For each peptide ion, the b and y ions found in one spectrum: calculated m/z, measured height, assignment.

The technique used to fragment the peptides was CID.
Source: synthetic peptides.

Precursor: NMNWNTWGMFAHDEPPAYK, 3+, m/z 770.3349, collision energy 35
246.091 6 b(2)+
288.163 1 y(5)++
310.176 1 y(2)+
360.134 4 b(3)+
381.213 1 y(3)+
410.198 1 y(7)++
478.727 2 y(8)++
514.246 2 y(9)++
546.213 5 b(4)+
575.319 7 y(5)+
587.780 4 y(10)++
653.300 3 y(11)++
660.256 2 b(5)+
681.811 14 y(12)++
704.361 3 y(6)+
761.304 11 b(6)+
774.851 1 y(13)++
803.322 1 b(13)++
819.388 2 y(7)+
825.375 11 y(14)++
867.843 1 b(14)++
882.396 37 y(15)++
916.369 1 b(15)++
947.383 1 b(7)+
956.447 2 y(8)+
975.436 47 y(16)++
1027.484 1 y(9)+
1032.457 100 y(17)++
1081.946 1 b(18)++
1097.977 1 y(18)++
1135.445 1 b(9)+
1174.553 1 y(10)+
1282.513 1 b(10)+
1305.593 1 y(11)+
1362.615 1 y(12)+
1490.609 1 b(12)+
1548.694 1 y(13)+
1649.742 1 y(14)+

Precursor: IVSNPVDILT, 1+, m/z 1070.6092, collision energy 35
346.234 1 y(3)+
414.235 3 b(4)+
461.261 1 y(4)+
511.287 2 b(5)+
560.329 1 y(5)+
610.356 8 b(6)+
657.382 27 y(6)+
725.383 25 b(7)+
771.425 3 y(7)+
838.467 94 b(8)+
858.457 1 y(8)+
951.551 100 b(9)+
957.525 2 y(9)+

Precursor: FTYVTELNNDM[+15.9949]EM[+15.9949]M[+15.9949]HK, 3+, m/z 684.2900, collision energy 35
216.107 1 y(3)++
249.123 4 b(2)+
284.172 1 y(2)+
289.625 1 y(4)++
354.146 1 y(5)++
412.187 3 b(3)+
427.664 1 y(6)++
431.207 1 y(3)+
485.177 1 y(7)++
511.255 3 b(4)+
542.199 1 y(8)++
578.242 1 y(4)+
599.220 4 y(9)++
612.303 2 b(5)+
655.762 15 y(10)++
707.285 1 y(5)+
720.284 9 y(11)++
741.345 1 b(6)+
770.807 35 y(12)++
820.342 27 y(13)++
854.320 1 y(6)+
854.429 1 b(7)+
901.873 100 y(14)++
952.397 7 y(15)++
968.472 1 b(8)+
969.347 1 y(7)+
1082.515 1 b(9)+
1083.390 1 y(8)+
1197.433 1 y(9)+
1197.542 1 b(10)+

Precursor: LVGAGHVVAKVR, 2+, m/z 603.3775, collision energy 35
175.119 3 y(1)+
213.160 4 b(2)+
268.153 1 b(6)++
270.181 4 b(3)+
274.187 5 y(2)+
336.232 1 y(6)++
341.218 2 b(4)+
367.221 1 b(8)++
398.240 3 b(5)+
402.282 9 y(3)+
404.761 9 y(7)++
433.272 13 y(8)++
466.787 1 b(10)++
468.791 7 y(9)++
473.319 22 y(4)+
497.301 100 y(10)++
516.322 5 b(11)++
535.299 15 b(6)+
546.835 20 y(11)++
572.388 53 y(5)+
634.367 21 b(7)+
671.456 29 y(6)+
733.436 10 b(8)+
804.473 7 b(9)+
808.515 16 y(7)+
865.537 25 y(8)+
932.568 6 b(10)+
936.574 4 y(9)+
993.595 33 y(10)+
1031.636 6 b(11)+
1092.664 1 y(11)+

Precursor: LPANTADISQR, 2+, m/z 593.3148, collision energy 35
175.119 1 y(1)+
211.144 5 b(2)+
282.181 4 b(3)+
303.178 2 y(2)+
345.182 1 y(6)++
390.210 15 y(3)+
395.706 1 y(7)++
396.224 5 b(4)+
488.246 1 y(9)++
497.272 4 b(5)+
503.294 29 y(4)+
536.773 100 y(10)++
568.309 3 b(6)+
618.321 15 y(5)+
683.336 17 b(7)+
689.358 25 y(6)+
790.405 18 y(7)+
796.420 3 b(8)+
883.452 1 b(9)+
904.448 20 y(8)+
975.485 26 y(9)+
1011.511 1 b(10)+
1072.538 3 y(10)+

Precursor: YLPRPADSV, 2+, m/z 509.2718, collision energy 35
205.118 1 y(2)+
277.155 29 b(2)+
314.184 1 b(5)++
320.145 1 y(3)+
371.198 33 y(7)++
374.207 1 b(3)+
407.216 1 b(7)++
427.740 1 y(8)++
450.732 4 b(8)++
488.235 4 y(5)+
530.309 4 b(4)+
627.361 1 b(5)+
644.336 1 y(6)+
698.398 1 b(6)+
741.389 100 y(7)+
813.425 3 b(7)+
854.473 1 y(8)+
900.457 1 b(8)+

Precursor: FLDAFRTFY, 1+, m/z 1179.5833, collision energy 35
376.187 1 b(3)+
430.197 1 y(3)+
447.224 1 b(4)+
586.298 2 y(4)+
594.292 2 b(5)+
733.367 4 y(5)+
750.393 9 b(6)+
804.404 100 y(6)+
851.441 5 b(7)+
919.431 7 y(7)+
998.509 15 b(8)+
1032.515 1 y(8)+

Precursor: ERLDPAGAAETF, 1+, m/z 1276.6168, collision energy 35
399.235 1 b(3)+
514.262 100 b(4)+
538.251 1 y(5)+
595.272 1 y(6)+
611.315 1 b(5)+
666.309 1 y(7)+
682.352 2 b(6)+
739.373 3 b(7)+
763.362 10 y(8)+
810.410 2 b(8)+
878.389 1 y(9)+
881.448 2 b(9)+
991.473 1 y(10)+
1010.490 15 b(10)+
1111.538 7 b(11)+
1147.574 16 y(11)+

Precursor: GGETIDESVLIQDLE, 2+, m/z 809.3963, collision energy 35
244.093 2 b(3)+
261.145 2 y(2)+
345.140 1 b(4)+
376.171 5 y(3)+
458.225 14 b(5)+
504.230 61 y(4)+
573.251 4 b(6)+
617.314 24 y(5)+
702.294 16 b(7)+
730.398 50 y(6)+
789.326 11 b(8)+
829.467 10 y(7)+
888.395 32 b(9)+
916.499 20 y(8)+
1001.479 24 b(10)+
1045.541 9 y(9)+
1114.563 100 b(11)+
1160.568 44 y(10)+
1242.621 15 b(12)+
1273.652 3 y(11)+
1357.648 10 b(13)+
1374.700 4 y(12)+
1470.732 6 b(14)+

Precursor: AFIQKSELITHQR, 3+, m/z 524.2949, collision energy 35
152.092 1 y(2)++
175.119 5 y(1)+
219.113 15 b(2)+
220.622 5 y(3)++
271.146 11 y(4)++
303.178 11 y(2)+
327.688 8 y(5)++
332.197 5 b(3)+
338.195 1 b(6)++
384.230 9 y(6)++
402.716 4 b(7)++
440.236 28 y(3)+
459.258 9 b(8)++
460.255 7 b(4)+
492.267 46 y(8)++
515.800 44 b(9)++
541.284 56 y(4)+
556.315 24 y(9)++
566.324 4 b(10)++
588.350 1 b(5)+
620.344 29 y(10)++
634.854 5 b(11)++
654.368 15 y(5)+
675.382 5 b(6)+
676.886 100 y(11)++
698.883 5 b(12)++
750.420 6 y(12)++
767.452 3 y(6)+
804.425 11 b(7)+
896.495 1 y(7)+
917.509 21 b(8)+
983.527 2 y(8)+
1030.593 5 b(9)+
1111.622 1 y(9)+
1131.641 1 b(10)+
1268.700 1 b(11)+

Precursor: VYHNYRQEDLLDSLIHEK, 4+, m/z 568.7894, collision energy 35
176.104 1 y(4)+++
200.603 2 b(3)++
207.111 2 y(3)++
213.799 1 y(5)+++
263.139 13 b(2)+
263.653 13 y(4)++
276.155 10 y(2)+
278.473 1 b(6)+++
281.152 1 y(7)+++
320.195 6 y(5)++
321.159 1 b(7)+++
339.156 1 b(5)++
356.541 1 y(9)+++
363.711 43 y(6)++
364.174 43 b(8)+++
400.198 9 b(3)+
402.516 3 b(9)+++
413.214 34 y(3)+
417.206 3 b(6)++
421.224 20 y(7)++
440.211 2 b(10)+++
477.766 8 y(8)++
477.905 8 b(11)+++
480.584 3 y(12)+++
481.236 5 b(7)++
514.241 5 b(4)+
526.298 86 y(4)+
534.308 9 y(9)++
545.258 16 b(13)+++
545.757 16 b(8)++
586.972 6 y(14)+++
591.822 2 y(10)++
603.270 37 b(9)++
624.987 32 y(15)+++
639.382 19 y(5)+
656.343 2 y(11)++
659.812 85 b(10)++
666.334 23 b(16)+++
677.304 7 b(5)+
709.348 26 b(17)+++
716.354 28 b(11)++
720.372 4 y(12)++
725.027 46 y(17)+++
726.414 34 y(6)+
773.868 100 b(12)++
798.423 1 y(13)++
817.384 70 b(13)++
833.405 1 b(6)+
841.441 42 y(7)+
873.926 10 b(14)++
879.955 1 y(14)++
930.468 6 b(15)++
936.976 4 y(15)++
954.525 3 y(8)+
961.464 1 b(7)+
998.997 1 b(16)++
1005.506 1 y(16)++
1063.519 1 b(17)++
1067.609 1 y(9)+
1087.037 1 y(17)++
1090.506 1 b(8)+
1182.636 1 y(10)+
1205.533 1 b(9)+
1318.617 1 b(10)+
1546.729 1 b(12)+
1633.760 1 b(13)+
1746.845 1 b(14)+